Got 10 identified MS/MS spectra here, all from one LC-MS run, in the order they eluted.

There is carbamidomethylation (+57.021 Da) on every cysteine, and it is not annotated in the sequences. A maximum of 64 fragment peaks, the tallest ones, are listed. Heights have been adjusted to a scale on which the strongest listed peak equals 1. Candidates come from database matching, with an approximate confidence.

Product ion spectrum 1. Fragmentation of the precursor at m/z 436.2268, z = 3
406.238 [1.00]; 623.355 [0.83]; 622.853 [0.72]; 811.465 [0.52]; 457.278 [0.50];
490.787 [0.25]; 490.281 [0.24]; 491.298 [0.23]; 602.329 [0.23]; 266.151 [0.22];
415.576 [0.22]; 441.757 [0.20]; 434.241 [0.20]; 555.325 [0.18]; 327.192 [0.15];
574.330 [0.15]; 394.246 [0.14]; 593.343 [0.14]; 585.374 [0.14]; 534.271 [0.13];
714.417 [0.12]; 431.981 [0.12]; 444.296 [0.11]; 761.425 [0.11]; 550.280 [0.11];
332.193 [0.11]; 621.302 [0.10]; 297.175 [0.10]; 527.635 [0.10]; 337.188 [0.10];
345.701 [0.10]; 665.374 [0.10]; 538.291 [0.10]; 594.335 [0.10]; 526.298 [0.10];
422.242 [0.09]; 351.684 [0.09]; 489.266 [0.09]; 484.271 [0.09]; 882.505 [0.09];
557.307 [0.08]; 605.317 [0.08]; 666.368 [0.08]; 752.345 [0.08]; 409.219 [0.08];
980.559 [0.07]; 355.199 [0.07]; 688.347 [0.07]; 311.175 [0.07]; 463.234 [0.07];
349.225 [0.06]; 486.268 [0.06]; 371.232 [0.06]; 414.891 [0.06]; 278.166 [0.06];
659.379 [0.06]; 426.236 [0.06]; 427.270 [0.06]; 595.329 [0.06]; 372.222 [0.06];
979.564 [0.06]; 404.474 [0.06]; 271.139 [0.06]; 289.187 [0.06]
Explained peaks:
m/z 278.166: b5(2+)
m/z 332.193: y3
m/z 351.684: b6(2+)
m/z 414.891: parent-CH4SO(3+)
m/z 427.270: b4
m/z 463.234: y4
m/z 534.271: y5
m/z 555.325: b5
m/z 688.347: y7-CH4SO
m/z 752.345: y7
Peptide call: KLNAQM(ox)AAMQGK - 0.90

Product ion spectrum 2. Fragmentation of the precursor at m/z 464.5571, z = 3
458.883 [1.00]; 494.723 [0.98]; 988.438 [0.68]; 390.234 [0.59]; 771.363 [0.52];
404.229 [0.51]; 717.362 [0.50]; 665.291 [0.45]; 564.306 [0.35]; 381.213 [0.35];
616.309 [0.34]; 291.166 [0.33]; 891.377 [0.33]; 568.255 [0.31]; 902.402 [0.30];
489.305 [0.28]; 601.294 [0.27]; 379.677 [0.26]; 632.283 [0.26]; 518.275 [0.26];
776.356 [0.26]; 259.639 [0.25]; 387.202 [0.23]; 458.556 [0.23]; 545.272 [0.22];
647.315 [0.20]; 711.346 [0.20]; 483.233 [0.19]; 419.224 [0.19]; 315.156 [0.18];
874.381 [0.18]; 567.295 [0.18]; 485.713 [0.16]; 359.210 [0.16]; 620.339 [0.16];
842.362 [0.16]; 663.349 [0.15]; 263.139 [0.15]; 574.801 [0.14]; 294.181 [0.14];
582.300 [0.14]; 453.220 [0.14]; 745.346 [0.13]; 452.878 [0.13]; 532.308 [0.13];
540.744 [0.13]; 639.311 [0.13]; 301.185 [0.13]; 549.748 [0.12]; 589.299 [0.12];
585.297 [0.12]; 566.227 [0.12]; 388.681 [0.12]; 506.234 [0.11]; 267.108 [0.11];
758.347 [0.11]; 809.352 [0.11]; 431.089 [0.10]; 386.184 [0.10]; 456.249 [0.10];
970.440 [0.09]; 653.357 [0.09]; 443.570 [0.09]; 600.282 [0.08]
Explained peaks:
m/z 259.639: y4(2+)
m/z 267.108: internal-EH
m/z 294.181: y2
m/z 315.156: y5-H2O(2+)
m/z 379.677: y6-H2O(2+)
m/z 381.213: y3
m/z 387.202: b4-NH3
m/z 388.681: y6(2+)
m/z 404.229: b4
m/z 458.556: parent-H2O(3+)
m/z 458.883: parent-NH3(3+)
m/z 485.713: y8-H2O(2+)
m/z 494.723: y8(2+)
m/z 506.234: b9(2+)
m/z 518.275: y4
m/z 540.744: b10-H2O(2+)
m/z 549.748: b10(2+)
m/z 568.255: y9(2+)
m/z 616.309: b6
m/z 632.283: y11(2+)
m/z 647.315: y5
m/z 745.346: b7
m/z 758.347: y6-H2O
m/z 776.356: y6
m/z 891.377: y7
m/z 988.438: y8
Peptide call: KGAFPDEEHSFK - 0.99
Probably mixed in: LERGEADMVVGSK, charge 3, m/z 464.24; its peaks: y3 291.166, y4 390.234, y5 489.305, b5 585.297, y6 620.339, b7 771.363, b8 902.402

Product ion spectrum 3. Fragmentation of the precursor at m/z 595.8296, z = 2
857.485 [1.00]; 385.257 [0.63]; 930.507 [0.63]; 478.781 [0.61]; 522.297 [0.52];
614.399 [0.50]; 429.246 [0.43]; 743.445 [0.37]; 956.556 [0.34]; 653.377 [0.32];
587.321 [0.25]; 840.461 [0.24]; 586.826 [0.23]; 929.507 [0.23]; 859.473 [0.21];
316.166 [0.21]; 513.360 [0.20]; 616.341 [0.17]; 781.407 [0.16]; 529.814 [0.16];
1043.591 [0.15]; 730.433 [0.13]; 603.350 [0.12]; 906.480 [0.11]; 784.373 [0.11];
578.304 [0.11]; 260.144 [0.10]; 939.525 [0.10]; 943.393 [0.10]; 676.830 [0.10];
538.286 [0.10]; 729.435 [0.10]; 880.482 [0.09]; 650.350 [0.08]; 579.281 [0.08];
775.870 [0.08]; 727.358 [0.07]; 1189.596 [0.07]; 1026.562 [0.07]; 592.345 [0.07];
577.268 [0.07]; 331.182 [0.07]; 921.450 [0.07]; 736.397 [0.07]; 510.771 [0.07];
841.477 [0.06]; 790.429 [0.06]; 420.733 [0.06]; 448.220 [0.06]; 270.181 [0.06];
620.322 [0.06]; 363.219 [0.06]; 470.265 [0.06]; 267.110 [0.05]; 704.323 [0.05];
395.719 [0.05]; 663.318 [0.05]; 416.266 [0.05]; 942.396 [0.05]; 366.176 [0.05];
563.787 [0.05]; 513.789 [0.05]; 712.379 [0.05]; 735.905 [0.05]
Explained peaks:
m/z 316.166: b3-H2O
m/z 416.266: y3
m/z 420.733: y8-NH3(2+)
m/z 429.246: y8(2+)
m/z 470.265: y9-NH3(2+)
m/z 478.781: y9(2+)
m/z 586.826: parent-H2O(2+)
m/z 587.321: parent-NH3(2+)
m/z 616.341: y5
m/z 840.461: y8-NH3
m/z 857.485: y8
m/z 939.525: y9-NH3
m/z 956.556: y9
Peptide call: SFVALGAEQLR - 0.85

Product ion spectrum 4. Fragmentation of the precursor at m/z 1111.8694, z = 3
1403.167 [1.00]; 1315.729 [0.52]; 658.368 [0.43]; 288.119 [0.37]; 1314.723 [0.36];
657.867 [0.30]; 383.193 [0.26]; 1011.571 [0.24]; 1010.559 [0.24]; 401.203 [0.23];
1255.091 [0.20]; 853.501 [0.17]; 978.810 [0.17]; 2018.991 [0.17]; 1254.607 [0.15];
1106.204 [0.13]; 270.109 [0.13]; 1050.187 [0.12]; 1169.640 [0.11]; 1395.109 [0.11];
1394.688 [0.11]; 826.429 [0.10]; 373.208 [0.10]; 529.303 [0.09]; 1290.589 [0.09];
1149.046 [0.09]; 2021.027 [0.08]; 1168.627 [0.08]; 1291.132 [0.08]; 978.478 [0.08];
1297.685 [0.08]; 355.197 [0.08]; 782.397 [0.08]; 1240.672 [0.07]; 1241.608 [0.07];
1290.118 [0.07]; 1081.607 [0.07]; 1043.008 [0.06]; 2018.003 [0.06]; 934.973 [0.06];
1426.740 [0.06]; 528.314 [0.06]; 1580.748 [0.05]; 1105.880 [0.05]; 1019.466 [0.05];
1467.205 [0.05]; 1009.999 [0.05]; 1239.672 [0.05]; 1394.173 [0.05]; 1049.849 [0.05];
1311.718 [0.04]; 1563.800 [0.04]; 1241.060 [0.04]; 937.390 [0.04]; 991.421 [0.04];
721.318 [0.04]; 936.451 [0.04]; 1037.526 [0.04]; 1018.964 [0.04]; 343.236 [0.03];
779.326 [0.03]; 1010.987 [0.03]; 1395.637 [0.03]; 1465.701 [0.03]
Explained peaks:
m/z 270.109: b3-H2O
m/z 288.119: b3
m/z 343.236: internal-TLK
m/z 355.197: internal-KPE
m/z 373.208: a4
m/z 383.193: b4-H2O
m/z 401.203: b4
m/z 529.303: b5
m/z 782.397: y13(2+)
m/z 826.429: b8
m/z 853.501: y7
m/z 934.973: y16(2+)
m/z 1018.964: b19(2+)
m/z 1019.466: b19(2+)+i
m/z 1037.526: b10
m/z 1043.008: y18(2+)
m/z 1049.849: y28(3+)
m/z 1050.187: y28(3+)+i
m/z 1081.607: y9
m/z 1105.880: parent-H2O(3+)
m/z 1106.204: parent-NH3(3+)
m/z 1149.046: y20(2+)
m/z 1241.060: b23(2+)
m/z 1254.607: y22(2+)
m/z 1290.118: y23(2+)
m/z 1297.685: y11
m/z 1394.173: y25-H2O(2+)
m/z 1403.167: y25(2+)
m/z 1426.740: y12
m/z 1465.701: b14
m/z 1467.205: y26(2+)
m/z 1563.800: y13
Peptide call: ADTLKPEAPNPDTDAYAHESELDAHLQTKR - 0.90

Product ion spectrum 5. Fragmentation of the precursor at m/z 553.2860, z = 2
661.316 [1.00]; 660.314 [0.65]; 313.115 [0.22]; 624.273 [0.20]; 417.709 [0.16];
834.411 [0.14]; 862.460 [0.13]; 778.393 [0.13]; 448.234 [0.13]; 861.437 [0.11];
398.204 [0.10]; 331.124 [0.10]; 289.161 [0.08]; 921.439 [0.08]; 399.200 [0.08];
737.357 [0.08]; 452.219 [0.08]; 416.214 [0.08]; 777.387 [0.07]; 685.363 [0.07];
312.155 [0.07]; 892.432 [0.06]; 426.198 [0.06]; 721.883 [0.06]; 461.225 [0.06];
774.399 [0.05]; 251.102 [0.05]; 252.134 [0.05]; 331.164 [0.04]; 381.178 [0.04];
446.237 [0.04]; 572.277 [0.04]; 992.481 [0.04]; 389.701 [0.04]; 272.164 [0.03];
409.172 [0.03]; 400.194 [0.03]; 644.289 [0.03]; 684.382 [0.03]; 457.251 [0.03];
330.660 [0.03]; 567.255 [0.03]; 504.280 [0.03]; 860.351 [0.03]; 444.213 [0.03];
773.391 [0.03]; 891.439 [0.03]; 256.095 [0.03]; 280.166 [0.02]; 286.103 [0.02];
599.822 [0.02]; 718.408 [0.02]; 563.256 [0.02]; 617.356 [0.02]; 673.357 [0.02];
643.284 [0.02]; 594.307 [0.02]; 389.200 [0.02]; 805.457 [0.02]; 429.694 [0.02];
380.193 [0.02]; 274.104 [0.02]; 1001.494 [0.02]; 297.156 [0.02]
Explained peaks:
m/z 272.164: b3
m/z 289.161: y2
m/z 417.709: y7(2+)
m/z 452.219: y8-H2O(2+)
m/z 461.225: y8(2+)
m/z 567.255: y4
m/z 624.273: y5
m/z 737.357: y6
m/z 834.411: y7
m/z 921.439: y8
m/z 992.481: y9
Peptide call: LASPLGYDNR - 0.99

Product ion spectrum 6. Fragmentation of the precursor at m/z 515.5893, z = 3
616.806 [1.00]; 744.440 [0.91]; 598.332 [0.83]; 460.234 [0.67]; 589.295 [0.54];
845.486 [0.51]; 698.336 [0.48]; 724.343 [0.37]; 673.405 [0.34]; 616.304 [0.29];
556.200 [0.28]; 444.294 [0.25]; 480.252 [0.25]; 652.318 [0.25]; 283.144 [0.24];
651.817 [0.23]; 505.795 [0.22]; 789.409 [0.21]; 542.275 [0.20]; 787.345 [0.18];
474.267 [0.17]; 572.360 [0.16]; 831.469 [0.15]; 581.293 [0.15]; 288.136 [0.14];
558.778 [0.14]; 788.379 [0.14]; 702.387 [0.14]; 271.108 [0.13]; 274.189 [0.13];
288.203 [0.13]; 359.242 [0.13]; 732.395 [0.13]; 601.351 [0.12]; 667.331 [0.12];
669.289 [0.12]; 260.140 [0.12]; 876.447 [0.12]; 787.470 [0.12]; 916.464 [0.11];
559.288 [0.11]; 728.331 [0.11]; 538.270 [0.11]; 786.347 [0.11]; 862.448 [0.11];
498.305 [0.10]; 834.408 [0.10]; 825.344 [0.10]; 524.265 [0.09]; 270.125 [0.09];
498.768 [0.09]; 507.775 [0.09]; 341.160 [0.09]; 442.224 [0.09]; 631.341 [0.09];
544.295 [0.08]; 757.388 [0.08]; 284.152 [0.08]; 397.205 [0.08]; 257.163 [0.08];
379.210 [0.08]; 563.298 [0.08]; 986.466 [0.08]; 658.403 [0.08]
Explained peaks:
m/z 442.224: y4-H2O
m/z 460.234: y4
m/z 542.275: y5-NH3
m/z 558.778: y10(2+)
m/z 651.817: y11(2+)
m/z 652.318: y11(2+)+i
m/z 757.388: b6
m/z 788.379: y7
m/z 916.464: y8
m/z 986.466: b8
Peptide call: LEWAEKDNVPMGR - 0.90

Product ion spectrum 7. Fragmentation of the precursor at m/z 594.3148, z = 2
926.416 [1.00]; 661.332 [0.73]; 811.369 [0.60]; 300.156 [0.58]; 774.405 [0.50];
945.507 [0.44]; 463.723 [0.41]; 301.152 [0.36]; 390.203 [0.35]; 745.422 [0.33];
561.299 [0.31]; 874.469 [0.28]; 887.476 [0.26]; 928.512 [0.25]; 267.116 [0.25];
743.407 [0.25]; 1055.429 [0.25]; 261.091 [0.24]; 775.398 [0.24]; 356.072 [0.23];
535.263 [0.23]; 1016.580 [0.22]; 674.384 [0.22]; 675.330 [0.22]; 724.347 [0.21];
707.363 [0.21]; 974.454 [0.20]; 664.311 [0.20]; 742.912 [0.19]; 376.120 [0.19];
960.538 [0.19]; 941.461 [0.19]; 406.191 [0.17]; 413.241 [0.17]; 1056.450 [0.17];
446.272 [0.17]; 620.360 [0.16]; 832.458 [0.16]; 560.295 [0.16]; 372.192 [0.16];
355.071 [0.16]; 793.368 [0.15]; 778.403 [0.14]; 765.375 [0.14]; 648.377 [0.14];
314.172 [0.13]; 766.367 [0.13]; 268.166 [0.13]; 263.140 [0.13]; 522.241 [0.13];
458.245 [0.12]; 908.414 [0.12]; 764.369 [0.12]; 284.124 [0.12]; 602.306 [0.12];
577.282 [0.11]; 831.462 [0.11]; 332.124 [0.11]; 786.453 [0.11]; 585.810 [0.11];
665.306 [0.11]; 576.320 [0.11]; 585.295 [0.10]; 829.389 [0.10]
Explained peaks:
m/z 314.172: b3
m/z 446.272: y4
m/z 561.299: y5
m/z 585.810: parent-NH3(2+)
m/z 674.384: y6
m/z 724.347: b7-H2O
m/z 745.422: y7
m/z 874.469: y8
m/z 945.507: y9
Peptide call: ELAEALDAVTR - 0.99

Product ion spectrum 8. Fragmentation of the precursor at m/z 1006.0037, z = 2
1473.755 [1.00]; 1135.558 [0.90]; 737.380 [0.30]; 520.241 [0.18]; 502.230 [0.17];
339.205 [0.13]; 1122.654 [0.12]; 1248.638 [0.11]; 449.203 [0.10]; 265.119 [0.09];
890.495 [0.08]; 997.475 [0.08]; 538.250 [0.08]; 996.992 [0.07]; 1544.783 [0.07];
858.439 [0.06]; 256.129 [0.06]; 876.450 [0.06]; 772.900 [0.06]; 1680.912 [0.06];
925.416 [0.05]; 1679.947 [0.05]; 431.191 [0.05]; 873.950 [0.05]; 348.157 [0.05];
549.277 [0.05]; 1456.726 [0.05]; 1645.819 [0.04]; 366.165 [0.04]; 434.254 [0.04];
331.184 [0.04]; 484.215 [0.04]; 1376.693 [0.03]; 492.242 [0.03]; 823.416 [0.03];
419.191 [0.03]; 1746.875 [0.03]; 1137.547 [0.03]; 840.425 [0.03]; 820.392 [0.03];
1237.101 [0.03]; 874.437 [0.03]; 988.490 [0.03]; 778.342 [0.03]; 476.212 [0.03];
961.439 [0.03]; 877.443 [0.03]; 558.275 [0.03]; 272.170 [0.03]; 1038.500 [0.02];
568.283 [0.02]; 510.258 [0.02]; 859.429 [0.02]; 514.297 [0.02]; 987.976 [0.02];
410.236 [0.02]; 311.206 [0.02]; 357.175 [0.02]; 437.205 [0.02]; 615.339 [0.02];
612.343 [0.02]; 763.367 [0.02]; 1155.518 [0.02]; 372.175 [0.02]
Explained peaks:
m/z 265.119: b2
m/z 348.157: b3-H2O
m/z 366.165: b3
m/z 410.236: internal-APQI
m/z 434.254: y3
m/z 437.205: internal-YTTA
m/z 449.203: b4-H2O
m/z 510.258: a5
m/z 520.241: b5-H2O
m/z 538.250: b5
m/z 549.277: y4
m/z 568.283: y9(2+)
m/z 737.380: y12(2+)
m/z 763.367: b7
m/z 772.900: y13(2+)
m/z 778.342: y6
m/z 823.416: y14(2+)
m/z 858.439: b8-H2O
m/z 859.429: b8-NH3
m/z 873.950: y15(2+)
m/z 876.450: b8
m/z 925.416: y7
m/z 996.992: parent-H2O(2+)
m/z 997.475: parent-NH3(2+)
m/z 1038.500: y8
m/z 1135.558: y9
m/z 1248.638: y10
m/z 1376.693: y11
m/z 1456.726: y12-NH3
m/z 1473.755: y12
m/z 1544.783: y13
m/z 1645.819: y14
m/z 1746.875: y15
Peptide call: TYTTAPQIPIFNDDMKR - 0.99

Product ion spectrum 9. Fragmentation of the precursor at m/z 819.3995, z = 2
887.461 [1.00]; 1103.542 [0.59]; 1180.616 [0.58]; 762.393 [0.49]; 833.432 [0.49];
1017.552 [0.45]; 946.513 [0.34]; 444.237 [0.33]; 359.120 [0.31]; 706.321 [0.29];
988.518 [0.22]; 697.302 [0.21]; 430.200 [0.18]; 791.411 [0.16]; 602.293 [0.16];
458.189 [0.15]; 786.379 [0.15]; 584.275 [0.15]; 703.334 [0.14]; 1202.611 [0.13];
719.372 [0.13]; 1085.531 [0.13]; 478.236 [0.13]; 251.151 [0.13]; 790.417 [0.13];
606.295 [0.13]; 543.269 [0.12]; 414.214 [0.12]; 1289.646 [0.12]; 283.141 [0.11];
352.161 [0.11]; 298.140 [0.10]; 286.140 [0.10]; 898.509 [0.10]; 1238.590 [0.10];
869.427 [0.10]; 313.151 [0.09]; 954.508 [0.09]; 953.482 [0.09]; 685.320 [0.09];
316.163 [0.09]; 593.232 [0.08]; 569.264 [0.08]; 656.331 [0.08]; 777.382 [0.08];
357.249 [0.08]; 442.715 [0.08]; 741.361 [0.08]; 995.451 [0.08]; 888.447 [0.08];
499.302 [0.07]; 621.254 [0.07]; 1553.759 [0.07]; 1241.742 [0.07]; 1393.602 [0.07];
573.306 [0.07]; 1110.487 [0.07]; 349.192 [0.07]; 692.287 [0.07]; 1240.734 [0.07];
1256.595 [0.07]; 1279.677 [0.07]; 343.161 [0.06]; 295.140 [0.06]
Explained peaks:
m/z 343.161: internal-AGDV
m/z 359.120: b4
m/z 458.189: b5
m/z 621.254: b6
m/z 692.287: b7
m/z 762.393: y7
m/z 833.432: y8
m/z 946.513: y9
m/z 1017.552: y10
m/z 1180.616: y11
m/z 1279.677: y12
Peptide call: DAGDVYALAGQSLMAR - 0.90
Probably mixed in: EGVPFANATPNASVDTPALQEMAK, charge 3, m/z 820.07; its peaks: b3 286.140, y3 349.192, y4 478.236, y5 606.295, y6 719.372, b8 786.379, y7 790.417, y8 887.461, y9 988.518, y10 1103.542, y11 1202.611, b13 1256.595, y12 1289.646

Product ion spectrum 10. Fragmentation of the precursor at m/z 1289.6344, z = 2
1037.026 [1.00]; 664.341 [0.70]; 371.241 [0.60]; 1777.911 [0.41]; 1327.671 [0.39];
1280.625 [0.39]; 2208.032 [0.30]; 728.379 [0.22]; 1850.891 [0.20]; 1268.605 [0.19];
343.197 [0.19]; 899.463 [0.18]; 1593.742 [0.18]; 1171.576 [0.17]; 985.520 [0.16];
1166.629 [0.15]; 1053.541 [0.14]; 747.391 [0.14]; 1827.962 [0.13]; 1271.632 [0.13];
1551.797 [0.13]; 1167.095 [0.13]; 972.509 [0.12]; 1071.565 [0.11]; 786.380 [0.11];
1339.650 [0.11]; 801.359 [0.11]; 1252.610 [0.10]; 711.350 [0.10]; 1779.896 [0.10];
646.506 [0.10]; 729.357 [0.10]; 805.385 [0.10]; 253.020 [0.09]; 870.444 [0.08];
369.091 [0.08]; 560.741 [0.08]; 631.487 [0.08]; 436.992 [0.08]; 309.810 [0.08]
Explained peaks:
m/z 371.241: y3
m/z 664.341: y12(2+)
m/z 711.350: y6-NH3
m/z 728.379: y6
m/z 805.385: b7
m/z 972.509: y18(2+)
m/z 985.520: y9
m/z 1037.026: y19(2+)
m/z 1171.576: y11
m/z 1280.625: parent-H2O(2+)
m/z 1327.671: y12
m/z 1593.742: b14
m/z 1850.891: b17
m/z 2208.032: b20
Peptide call: LNYDEVAAFLDRGEVSAPMEPVR - 0.90

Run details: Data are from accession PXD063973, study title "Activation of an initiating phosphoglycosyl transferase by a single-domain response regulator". In terms of species, the sample is from Myxococcus xanthus DK 1622. The proteins underwent trypsin digestion. Peptides were fragmented with HCD and the spectra were recorded on Orbitrap Exploris 480.